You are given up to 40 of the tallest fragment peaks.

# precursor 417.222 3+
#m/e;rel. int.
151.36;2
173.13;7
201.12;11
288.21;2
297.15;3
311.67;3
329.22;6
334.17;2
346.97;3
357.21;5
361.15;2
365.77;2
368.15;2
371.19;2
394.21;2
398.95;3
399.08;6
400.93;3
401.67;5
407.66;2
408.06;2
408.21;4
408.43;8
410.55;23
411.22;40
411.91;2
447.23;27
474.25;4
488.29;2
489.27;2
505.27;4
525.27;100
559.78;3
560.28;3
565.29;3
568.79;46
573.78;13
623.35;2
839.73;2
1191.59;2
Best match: not identified

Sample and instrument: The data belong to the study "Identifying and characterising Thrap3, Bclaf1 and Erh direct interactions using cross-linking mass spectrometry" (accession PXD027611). The sample was taken from Mus musculus. Experimental condition: strain: mouse embryonic stem cells; material: nuclear extract; treatment: DSSO cross-linking; extract: anti-ARID1A immunoprecipitation, high-pH reversed-phase fractionated. The sample was digested using trypsin. Instrument = Orbitrap Fusion Lumos; fragmentation = CID.